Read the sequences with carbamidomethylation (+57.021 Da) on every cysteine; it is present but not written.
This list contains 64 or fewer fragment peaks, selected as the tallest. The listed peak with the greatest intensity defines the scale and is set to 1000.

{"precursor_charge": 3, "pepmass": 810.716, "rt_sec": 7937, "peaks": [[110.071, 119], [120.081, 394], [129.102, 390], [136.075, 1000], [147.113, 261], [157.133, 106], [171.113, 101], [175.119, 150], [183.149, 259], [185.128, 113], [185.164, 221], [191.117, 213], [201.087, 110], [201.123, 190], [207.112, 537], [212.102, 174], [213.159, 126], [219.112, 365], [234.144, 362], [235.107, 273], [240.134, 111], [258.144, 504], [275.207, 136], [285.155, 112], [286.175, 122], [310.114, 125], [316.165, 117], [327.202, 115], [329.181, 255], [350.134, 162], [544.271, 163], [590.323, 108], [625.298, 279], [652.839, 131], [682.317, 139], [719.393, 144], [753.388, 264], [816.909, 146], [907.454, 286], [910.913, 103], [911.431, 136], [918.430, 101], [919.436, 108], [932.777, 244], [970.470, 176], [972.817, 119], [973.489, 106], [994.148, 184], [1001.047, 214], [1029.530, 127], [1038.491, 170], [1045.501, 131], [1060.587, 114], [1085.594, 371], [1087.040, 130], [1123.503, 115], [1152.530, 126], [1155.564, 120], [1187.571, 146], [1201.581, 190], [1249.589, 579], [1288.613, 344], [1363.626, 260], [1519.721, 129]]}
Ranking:
1. YADT[Formyl]FTALGVNPNMGMSDLEKK: 0.45
2. YADTFT[Formyl]ALGVNPNMGMSDLEKK: 0.45
These differ only in where the modification sits.
Observed mass: 2429.126 Da
Labelled peaks, assuming the first: 120.081 [imm F] | 129.102 [y_1-H2O] | 136.075 [imm Y] | 147.113 [y_1] | 207.112 [a_2] | 235.107 [b_2] | 275.207 [y_2] | 286.175 [int(TAL)] | 350.134 [b_3] | 625.298 [y_11(2+)] | 682.317 [y_12(2+)] | 719.393 [y_6] | 816.909 [y_15(2+)] | 907.454 [y_8] | 1038.491 [y_9] | 1152.530 [y_10] | 1249.589 [y_11] | 1363.626 [y_12] | 1519.721 [y_14]

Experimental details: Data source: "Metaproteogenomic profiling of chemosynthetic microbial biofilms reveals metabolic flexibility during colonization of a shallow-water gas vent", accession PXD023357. Experimental condition: organism: microbial mat metagenome (Epsilon- and Gammaproteobacteria); material: filamentous microbial biofilm; setting: shallow-water marine gas vent, about 3 m depth; extract: total protein, Laemmli buffer and urea, in-gel trypsin digest; method: label-free nanoLC-MS/MS, C18, Q Exactive HF, data-dependent acquisition. Digest: trypsin.